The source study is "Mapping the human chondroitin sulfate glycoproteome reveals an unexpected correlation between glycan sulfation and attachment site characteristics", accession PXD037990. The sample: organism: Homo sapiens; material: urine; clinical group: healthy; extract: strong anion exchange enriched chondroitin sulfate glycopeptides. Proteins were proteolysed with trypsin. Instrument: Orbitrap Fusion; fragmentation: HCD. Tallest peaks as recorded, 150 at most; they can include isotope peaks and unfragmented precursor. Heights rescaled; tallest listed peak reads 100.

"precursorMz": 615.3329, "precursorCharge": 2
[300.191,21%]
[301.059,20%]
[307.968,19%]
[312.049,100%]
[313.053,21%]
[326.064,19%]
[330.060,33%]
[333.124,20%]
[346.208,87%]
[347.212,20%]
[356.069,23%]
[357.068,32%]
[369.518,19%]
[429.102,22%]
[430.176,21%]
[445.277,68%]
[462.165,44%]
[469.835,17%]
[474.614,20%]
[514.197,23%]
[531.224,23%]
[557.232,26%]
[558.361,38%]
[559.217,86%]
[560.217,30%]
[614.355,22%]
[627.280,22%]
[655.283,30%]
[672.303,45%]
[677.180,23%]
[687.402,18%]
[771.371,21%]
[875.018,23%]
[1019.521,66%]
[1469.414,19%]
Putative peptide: LPSNMEIVAQK
Conf.: almost certain
PTMs: none
Calculated mass: 1228.6486 Da
Matched intensity: 48%
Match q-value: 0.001
Residues the ladder does not order: L1-P2, S3-M5, A9-K11
Peak annotations: 346.208 -> y(3)+; 559.217 -> internal PSNME; 445.277 -> y(4)+; 1019.521 -> y(9)+; 672.303 -> b(6)+; 462.165 -> internal SNME; 558.361 -> y(5)+; 560.217 -> internal PSNME 13C; 430.176 -> internal PSNM; 347.212 -> y(3)+ 13C; 333.124 -> internal SNM; 687.402 -> y(6)+